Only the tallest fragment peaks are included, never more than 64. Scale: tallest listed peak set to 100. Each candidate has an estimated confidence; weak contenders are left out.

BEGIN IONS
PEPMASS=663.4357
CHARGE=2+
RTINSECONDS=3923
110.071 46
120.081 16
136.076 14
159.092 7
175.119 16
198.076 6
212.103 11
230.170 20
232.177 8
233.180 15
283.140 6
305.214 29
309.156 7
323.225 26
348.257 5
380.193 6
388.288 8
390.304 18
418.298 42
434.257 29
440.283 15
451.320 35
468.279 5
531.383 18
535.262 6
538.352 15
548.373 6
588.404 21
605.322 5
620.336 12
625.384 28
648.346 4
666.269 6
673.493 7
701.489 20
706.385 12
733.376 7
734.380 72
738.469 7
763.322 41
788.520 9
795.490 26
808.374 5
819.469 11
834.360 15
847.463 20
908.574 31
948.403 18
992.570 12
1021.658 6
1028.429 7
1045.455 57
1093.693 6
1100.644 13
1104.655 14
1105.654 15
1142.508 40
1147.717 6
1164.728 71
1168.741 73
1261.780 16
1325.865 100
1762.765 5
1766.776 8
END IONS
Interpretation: (+304.21)-ILGISSK(+304.21)
Reliability: likely, 75%
Other candidates: (+304.21)-ILGLSSK(+304.21) - long shot, 10%; (+304.21)-LIGLSSK(+304.21) - long shot, 10%
Observed mass: 1324.857 Da
Annotation (best match): 305.214 cleaved tag | 390.304 a1 | 418.298 b1 | 451.320 y1 | 531.383 b2 | 538.352 y2 | 588.404 b3 | 625.384 y3 | 673.493 a4 | 701.489 b4 | 738.469 y4 | 788.520 b5 | 795.490 y5 | 908.574 y6 | 1325.865 precursor
Another precursor seems to contribute: (+304.21)-EWNLPPNAPAC(+57.02)MER, 3+, precursor 663.66. Ions: 175.119 y1 | 620.336 b2 | 666.269 y5 | 734.380 b3 | 763.322 y6 | 834.360 y7 | 847.463 b4 | 948.403 y8 | 1045.455 y9 | 1142.508 y10

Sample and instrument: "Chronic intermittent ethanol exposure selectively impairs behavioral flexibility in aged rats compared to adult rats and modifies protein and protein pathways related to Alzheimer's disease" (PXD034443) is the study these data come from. Organism: Rattus norvegicus. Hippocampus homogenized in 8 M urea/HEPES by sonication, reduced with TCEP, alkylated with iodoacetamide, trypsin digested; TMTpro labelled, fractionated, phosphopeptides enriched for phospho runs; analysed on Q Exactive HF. Conditions of this sample: material: hippocampus; time: aged (70 weeks old at start); tmt mix: ethanol gavage and water gavage rats; fraction: 23. Digest: trypsin. MS used: Q Exactive HF.